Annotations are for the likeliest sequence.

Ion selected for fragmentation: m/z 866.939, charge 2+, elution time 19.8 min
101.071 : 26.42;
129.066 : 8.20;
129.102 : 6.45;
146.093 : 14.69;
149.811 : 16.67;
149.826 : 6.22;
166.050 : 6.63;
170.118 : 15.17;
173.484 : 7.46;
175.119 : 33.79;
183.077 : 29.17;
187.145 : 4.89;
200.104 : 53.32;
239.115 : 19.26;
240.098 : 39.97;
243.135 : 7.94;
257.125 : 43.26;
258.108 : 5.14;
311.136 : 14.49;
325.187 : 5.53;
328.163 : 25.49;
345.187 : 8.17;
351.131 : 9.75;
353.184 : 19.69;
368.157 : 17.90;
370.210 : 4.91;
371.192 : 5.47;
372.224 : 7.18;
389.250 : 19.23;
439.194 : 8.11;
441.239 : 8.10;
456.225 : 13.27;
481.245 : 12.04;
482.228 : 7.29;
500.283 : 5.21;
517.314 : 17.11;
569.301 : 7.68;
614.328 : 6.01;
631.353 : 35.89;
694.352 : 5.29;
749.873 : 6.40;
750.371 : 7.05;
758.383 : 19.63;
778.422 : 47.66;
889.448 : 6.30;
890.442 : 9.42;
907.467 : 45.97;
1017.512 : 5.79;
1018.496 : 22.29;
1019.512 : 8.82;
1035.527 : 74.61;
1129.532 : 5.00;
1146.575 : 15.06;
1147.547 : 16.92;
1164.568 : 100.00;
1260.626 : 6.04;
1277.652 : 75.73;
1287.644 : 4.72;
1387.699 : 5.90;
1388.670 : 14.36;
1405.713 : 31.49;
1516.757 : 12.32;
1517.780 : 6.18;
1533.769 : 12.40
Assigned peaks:
101.071  imm(Q)
175.119  y1+
183.077  b2-NH3+
200.104  b2+
240.098  internal-EQ-H2O
243.135  internal-LE
257.125  internal-QQ
258.108  internal-EQ
311.136  b3-NH3+
328.163  b3+
353.184  internal-QLE-H2O
370.210  internal-QQL
371.192  internal-QLE
372.224  y2-NH3+
389.250  y2+
439.194  b4-NH3+
456.225  b4+
500.283  y3-NH3+
517.314  y3+
569.301  b5+
614.328  y4-NH3+
631.353  y4+
694.352  y10-H2O++
758.383  y11-H2O++
778.422  y5+
889.448  y6-H2O+
890.442  y6-NH3+
907.467  y6+
1017.512  y7-H2O+
1018.496  y7-NH3+
1035.527  y7+
1147.547  y8-NH3+
1164.568  y8+
1260.626  y9-NH3+
1277.652  y9+
1387.699  y10-H2O+
1405.713  y10+
1516.757  y11-NH3+
1533.769  y11+
Call: AQQQLEQEFNQK(+86.04)R
Confidence: 0.90
PTMs: hydroxyisobutyrylation on K12 | Calculated monoisotopic mass: 1731.8540 Da | Backbone bonds with an ion: 11 of 12

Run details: The biological source of the sample is Mus musculus. Brain tissue lysed in 8 M urea, reduced, alkylated, trypsin digested; lactylpeptides enriched with pan anti-lactyllysine antibody beads; nanoLC (EASY-nLC 1000, 15 cm C18) on Q Exactive Plus, DDA top 12. The protease here was trypsin. Note that the data were acquired on Q Exactive Plus with HCD fragmentation.